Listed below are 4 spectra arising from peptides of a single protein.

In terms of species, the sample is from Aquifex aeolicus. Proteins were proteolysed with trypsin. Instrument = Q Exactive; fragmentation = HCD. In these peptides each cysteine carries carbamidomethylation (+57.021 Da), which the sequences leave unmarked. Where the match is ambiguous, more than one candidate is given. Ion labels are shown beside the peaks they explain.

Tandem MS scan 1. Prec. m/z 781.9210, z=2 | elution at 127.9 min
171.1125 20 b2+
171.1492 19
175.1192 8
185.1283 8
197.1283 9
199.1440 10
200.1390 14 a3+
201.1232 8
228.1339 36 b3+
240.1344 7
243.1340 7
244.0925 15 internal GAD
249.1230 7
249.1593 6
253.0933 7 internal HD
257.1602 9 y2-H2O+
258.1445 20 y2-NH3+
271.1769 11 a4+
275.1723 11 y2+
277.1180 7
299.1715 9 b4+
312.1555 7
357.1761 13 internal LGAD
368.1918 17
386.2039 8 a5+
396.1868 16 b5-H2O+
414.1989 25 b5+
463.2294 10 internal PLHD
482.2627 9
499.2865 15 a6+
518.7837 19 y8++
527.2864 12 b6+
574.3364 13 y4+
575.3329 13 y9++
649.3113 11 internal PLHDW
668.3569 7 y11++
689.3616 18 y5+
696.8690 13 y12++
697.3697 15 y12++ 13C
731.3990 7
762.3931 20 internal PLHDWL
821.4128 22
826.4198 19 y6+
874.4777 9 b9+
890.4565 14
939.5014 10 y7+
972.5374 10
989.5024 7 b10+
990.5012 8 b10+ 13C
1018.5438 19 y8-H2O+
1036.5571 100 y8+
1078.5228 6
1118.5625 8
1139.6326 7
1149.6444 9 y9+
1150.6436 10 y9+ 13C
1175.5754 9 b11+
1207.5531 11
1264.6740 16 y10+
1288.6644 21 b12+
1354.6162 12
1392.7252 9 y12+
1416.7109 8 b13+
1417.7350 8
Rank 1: GLGADLPLHDWLQK
Estimated confidence: 0.99

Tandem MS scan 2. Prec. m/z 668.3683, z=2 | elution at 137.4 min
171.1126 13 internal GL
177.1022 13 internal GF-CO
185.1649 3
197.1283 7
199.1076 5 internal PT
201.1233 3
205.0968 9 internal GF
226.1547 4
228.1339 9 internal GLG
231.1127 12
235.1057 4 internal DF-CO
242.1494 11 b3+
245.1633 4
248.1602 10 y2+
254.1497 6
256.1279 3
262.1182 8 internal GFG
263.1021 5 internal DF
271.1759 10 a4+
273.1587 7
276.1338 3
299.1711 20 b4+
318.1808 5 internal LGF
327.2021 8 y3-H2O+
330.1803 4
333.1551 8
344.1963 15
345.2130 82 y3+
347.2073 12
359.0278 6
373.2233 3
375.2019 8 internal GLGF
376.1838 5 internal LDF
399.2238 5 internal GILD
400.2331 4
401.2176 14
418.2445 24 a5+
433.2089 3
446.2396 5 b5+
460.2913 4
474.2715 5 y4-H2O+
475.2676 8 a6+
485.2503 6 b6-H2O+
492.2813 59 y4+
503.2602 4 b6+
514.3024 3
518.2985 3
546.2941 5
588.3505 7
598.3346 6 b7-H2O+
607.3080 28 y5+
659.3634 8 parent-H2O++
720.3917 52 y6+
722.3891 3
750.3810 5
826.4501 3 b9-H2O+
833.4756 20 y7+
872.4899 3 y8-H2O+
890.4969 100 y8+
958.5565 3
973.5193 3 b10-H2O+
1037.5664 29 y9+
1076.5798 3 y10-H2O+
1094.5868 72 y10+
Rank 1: AGLGFGILDFPTK
Estimated confidence: 0.99

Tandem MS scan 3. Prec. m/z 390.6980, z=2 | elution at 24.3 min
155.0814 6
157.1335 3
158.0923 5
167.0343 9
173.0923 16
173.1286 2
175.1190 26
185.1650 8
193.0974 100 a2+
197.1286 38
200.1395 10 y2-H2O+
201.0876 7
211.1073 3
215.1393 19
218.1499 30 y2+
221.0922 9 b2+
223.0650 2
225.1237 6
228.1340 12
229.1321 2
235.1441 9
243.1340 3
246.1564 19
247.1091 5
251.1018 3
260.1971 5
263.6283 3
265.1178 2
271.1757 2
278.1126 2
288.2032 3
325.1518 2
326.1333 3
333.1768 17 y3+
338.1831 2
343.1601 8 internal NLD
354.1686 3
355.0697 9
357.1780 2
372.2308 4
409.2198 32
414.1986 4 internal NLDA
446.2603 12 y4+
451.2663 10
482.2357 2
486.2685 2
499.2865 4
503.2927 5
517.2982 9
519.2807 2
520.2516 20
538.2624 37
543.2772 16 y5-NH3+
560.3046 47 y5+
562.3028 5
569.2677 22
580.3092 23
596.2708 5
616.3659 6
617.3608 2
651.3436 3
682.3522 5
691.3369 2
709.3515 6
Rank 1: GYNLDAK
Estimated confidence: 0.99

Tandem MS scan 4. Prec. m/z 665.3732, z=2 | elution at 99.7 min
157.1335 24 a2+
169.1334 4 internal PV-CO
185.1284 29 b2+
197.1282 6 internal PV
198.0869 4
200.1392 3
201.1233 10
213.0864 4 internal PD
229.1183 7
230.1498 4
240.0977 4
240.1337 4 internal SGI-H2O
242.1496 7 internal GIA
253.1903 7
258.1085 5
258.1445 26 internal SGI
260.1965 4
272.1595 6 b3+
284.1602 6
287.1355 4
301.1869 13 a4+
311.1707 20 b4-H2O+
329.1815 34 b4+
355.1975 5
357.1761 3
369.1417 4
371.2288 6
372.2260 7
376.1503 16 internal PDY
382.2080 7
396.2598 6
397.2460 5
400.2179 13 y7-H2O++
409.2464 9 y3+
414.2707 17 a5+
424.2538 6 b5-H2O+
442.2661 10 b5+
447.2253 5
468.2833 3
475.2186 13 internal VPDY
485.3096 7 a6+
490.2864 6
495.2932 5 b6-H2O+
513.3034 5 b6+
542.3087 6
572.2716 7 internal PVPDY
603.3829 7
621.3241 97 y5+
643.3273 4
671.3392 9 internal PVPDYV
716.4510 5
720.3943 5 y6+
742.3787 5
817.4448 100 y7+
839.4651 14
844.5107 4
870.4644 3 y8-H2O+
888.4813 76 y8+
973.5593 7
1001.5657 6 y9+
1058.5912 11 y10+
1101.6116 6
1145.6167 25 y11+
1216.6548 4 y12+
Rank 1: LASGIAPVPDYVK
Estimated confidence: 0.99
Likely interfering peptide: VEQEQILTELK, 2+, precursor 665.37. Ions: b2+ (229.12) | y2+ (260.20) | b3+ (357.18) | y4+ (490.29) | y6+ (716.45) | y7+ (844.51) | y8+ (973.56) | y9+ (1101.61)

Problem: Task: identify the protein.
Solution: 5-methylthioadenosine/S-adenosylhomocysteine deaminase (mtaD, O66851).

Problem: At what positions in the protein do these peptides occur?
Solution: GLGADLPLHDWLQK (69-82), AGLGFGILDFPTK (137-149), LASGIAPVPDYVK (274-286), GYNLDAK (319-325).

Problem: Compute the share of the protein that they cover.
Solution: Residues covered: 47; residues in the protein: 430; coverage: 11%.